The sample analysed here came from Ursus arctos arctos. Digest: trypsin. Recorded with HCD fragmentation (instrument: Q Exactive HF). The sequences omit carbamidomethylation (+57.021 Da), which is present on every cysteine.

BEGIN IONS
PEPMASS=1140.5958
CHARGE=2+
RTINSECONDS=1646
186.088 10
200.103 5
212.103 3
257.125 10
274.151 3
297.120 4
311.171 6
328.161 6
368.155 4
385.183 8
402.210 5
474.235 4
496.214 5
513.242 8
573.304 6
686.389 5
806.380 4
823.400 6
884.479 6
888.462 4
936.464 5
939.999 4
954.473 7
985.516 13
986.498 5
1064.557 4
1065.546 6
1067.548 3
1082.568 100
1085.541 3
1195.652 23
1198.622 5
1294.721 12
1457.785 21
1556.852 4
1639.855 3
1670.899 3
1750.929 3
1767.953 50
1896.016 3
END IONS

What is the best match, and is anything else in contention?
GQAQQPNVYVLPPPRDEMIK
Reliability: 99%
Other possibilities: none in contention

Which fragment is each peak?
- 1082.568: y9
- 1767.953: y15
- 1195.652: y10
- 1457.785: y12
- 985.516: y8
- 1294.721: y11
- 257.125: b3
- 186.088: b2
- 513.242: b5
- 385.183: b4
- 823.400: b8
- 573.304: internal PNVYV
- 884.479: y15++
- 311.171: internal PNV
- 1065.546: y9-NH3
- 328.161: internal QAQ
- 686.389: internal PNVYVL
- 1198.622: b11
- 496.214: b5-NH3
- 200.103: internal QA
- 368.155: b4-NH3
- 888.462: y7
- 474.235: internal PNVY
- 1064.557: y9-H2O
- 1556.852: y13
- 939.999: y16-NH3++
- 806.380: b8-NH3
- 212.103: internal PN
- 1670.899: y14
- 1067.548: b19++
- 1085.541: b10
- 1896.016: y16
- 1750.929: y15-NH3

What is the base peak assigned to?
At m/z 1082.568: y9, corresponding to the last 9 residues (PPPRDEMIK), charge 1+.

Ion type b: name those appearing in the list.
b2, b3, b4, b5, b8, b10, b11 and b19.

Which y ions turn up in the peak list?
y7, y8, y9, y10, y11, y12, y13, y14, y15 and y16.

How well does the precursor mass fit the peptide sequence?
Error +1.7 ppm vs. calculated m/z 1140.5939.